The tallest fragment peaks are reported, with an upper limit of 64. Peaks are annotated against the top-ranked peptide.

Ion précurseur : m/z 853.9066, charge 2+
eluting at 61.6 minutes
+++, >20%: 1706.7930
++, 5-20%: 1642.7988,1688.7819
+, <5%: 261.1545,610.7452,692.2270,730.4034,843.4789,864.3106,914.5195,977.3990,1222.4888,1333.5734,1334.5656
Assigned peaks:
261.15: y2
730.40: y6
843.48: y7
914.52: y8
692.23: b5
864.31: b7
977.40: b8
610.75: b10(2+)
1333.57: b11
1706.79: precursor
1334.57: b11 M+1
Leading candidate: HEDM(+15.99)YTAINELINK
Confidence in the match: 90%
Mods: oxidation on M4
Intensity explained: 89%
Bonds covered: 7 of 13
Source protein: Ribosome-associated factor Y (yfiA, P0AD51)
Residues whose order the peaks leave open: H1-Y5, N9-E10, N13-K14

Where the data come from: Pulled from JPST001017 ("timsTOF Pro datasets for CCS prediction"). The sample analysed here came from Escherichia coli. Enzyme: trypsin. MS used: timsTOF Pro.